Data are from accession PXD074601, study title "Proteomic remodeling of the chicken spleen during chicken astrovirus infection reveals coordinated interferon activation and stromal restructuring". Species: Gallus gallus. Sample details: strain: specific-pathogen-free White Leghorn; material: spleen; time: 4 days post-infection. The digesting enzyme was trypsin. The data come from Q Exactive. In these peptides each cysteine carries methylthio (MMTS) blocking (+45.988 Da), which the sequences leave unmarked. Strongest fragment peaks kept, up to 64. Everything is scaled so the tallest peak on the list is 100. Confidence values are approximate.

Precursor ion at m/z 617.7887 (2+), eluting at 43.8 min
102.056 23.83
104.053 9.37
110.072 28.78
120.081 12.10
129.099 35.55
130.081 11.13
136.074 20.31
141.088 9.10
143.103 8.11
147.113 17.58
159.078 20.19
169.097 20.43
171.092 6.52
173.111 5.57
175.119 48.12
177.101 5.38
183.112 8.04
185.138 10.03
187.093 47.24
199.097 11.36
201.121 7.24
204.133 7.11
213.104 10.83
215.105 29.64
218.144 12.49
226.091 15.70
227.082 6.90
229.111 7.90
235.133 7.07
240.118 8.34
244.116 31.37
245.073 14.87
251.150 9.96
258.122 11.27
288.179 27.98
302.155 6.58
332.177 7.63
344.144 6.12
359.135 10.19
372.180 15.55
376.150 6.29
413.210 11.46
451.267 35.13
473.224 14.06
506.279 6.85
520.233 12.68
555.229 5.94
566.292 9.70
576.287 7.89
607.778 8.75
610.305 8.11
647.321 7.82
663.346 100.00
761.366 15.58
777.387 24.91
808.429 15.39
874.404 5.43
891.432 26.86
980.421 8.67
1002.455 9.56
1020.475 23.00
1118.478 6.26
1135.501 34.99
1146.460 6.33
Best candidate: VDENNPDYLR
Certainty: 99%
Modifications: none | Formula: C52H79N15O20 | Calculated mass: 1233.5626 Da | Matched intensity: 41% | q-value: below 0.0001 | Precursor neutral mass: 1233.563 Da
Assigned peaks: 102.056 -> imm E, 136.074 -> imm Y, 175.119 -> y1, 215.105 -> b2, 332.177 -> y5(2+), 344.144 -> b3, 376.150 -> int(PDY), 451.267 -> y3, 566.292 -> y4, 663.346 -> y5, 777.387 -> y6, 874.404 -> y7-NH3, 891.432 -> y7, 1002.455 -> y8-H2O, 1020.475 -> y8, 1118.478 -> y9-NH3, 1135.501 -> y9